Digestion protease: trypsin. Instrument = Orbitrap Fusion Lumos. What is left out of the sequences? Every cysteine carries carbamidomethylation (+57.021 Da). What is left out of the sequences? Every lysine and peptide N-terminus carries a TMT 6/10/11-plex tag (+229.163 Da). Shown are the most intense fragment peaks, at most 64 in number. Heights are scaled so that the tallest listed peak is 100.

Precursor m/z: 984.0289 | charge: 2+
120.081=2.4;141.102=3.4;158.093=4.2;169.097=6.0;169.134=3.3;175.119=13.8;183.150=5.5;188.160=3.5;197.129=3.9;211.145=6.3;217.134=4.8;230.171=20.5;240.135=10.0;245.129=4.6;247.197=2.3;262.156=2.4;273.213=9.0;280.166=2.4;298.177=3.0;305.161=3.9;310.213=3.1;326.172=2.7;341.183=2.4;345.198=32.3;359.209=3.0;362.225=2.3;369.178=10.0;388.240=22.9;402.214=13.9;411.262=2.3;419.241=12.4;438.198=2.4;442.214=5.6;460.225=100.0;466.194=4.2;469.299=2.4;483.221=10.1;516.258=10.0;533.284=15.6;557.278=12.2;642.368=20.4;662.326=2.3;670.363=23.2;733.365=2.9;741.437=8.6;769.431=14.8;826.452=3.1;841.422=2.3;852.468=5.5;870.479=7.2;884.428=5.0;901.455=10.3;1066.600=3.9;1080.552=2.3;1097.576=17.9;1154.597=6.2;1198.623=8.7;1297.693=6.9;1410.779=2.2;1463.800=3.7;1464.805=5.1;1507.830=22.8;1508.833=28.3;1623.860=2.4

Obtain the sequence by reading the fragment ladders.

From precursor m/z 984.0289 and charge 2+, the neutral mass comes to 1966.043 Da.

Here is the y series, read from the C-terminus and starting from water plus a proton (19.018):
y1 175.119: +156.101 = R
y3 419.241: +244.122 = a gap that could be F + P, or L/I + M
y4 533.284: +114.043 = N
y5 662.326: +129.042 = E
y6 733.365: +71.039 = A
y8 901.455: +168.090 = a gap that could be A + P
y10 1097.576: +196.121 = a gap that could be P + V
y11 1198.623: +101.047 = T
y12 1297.693: +99.070 = V
y13 1410.779: +113.086 = L/I
y14 1507.830: +97.051 = P
Beyond the last y ion, up to the whole peptide (MH+): 459.22 = perhaps D + D, after taking off the terminal +229.16

b series read N-terminus first; origin at a proton (1.007):
b1 345.198: +344.191 = D with the terminal +229.16
b2 460.225: +115.027 = D
b3 557.278: +97.053 = P
b4 670.363: +113.085 = L/I
b5 769.431: +99.068 = V
b6 870.479: +101.048 = T
b8 1066.600: +196.121 = a gap that could be P + V

From these steps alone: DDPLVT[196.121][168.090]AEN[244.122]R. Any L could be I.

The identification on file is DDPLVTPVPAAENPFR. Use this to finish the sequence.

- PV: calculated 196.121, observed 196.121
- PA: calculated 168.090, observed 168.090
- PF: calculated 244.121, observed 244.122
Peptide mass: 1966.036 Da (calculated).

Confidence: 0.99
Marked peaks: 120.08 imm F, 141.10 internal PA-28, 158.09 y1-17, 169.10 internal PA, 169.13 internal PV-28, 175.12 y1, 183.15 internal PL-28, 197.13 internal PV, 211.15 internal PL, 217.13 internal PF-28, 230.17 cleaved tag, 240.14 internal PAA, 245.13 internal PF, 280.17 internal VTP-18, 298.18 internal VTP, 305.16 y2-17, 310.21 internal PLV, 326.17 internal DPL, 345.20 b1, 369.18 internal PAAE, 402.21 y3-17, 411.26 internal PLVT, 419.24 y3, 442.21 b2-18, 460.23 b2, 483.22 internal PAAEN, 516.26 y4-17, 533.28 y4, 557.28 b3, 642.37 a4, 662.33 y5, 670.36 b4, 733.37 y6, 741.44 a5, 769.43 b5, 852.47 b6-18, 870.48 b6, 884.43 y8-17, 901.46 y8, 1066.60 b8, 1080.55 y10-17, 1097.58 y10, 1198.62 y11, 1297.69 y12, 1410.78 y13, 1507.83 y14, 1508.83 y14 M+1